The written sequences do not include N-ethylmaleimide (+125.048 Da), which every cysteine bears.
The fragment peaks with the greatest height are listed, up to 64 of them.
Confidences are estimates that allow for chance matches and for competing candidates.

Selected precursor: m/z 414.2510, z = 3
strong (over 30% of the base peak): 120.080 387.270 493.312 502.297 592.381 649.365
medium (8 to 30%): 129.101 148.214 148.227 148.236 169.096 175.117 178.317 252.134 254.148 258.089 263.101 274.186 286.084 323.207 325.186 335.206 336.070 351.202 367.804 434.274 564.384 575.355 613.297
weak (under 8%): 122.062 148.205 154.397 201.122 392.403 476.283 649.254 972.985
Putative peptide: KLPPGVFDIVR (almost certain, 99%)
Modified residues: none
Bond coverage: 6 of 10
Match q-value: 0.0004
Observed mass: 1239.731 Da
Order taken from the database: K1-G5
Assigned peaks: {"Imm-F": 120.08, "y(1)+": 175.12, "int PPG": 252.13, "int PGV": 254.15, "int FD": 263.10, "y(2)+": 274.19, "y(5)++": 325.19, "int PPGV": 351.20, "y(3)+": 387.27, "b(5)-NH3+": 476.28, "b(5)+": 493.31, "y(4)+": 502.30, "a(6)+": 564.38, "b(6)-NH3+": 575.36, "b(6)+": 592.38, "int PPGVFD": 613.30, "y(5)+": 649.37}

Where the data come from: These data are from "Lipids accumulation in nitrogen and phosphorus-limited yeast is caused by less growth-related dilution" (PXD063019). Organisms in this study: Yarrowia lipolytica and Rhodotorula toruloides. Recorded for this sample: strain: IFO0880; material: cells; method: label-free data-dependent acquisition, Orbitrap Fusion Lumos. Digestion enzyme: trypsin. Fragmented using HCD.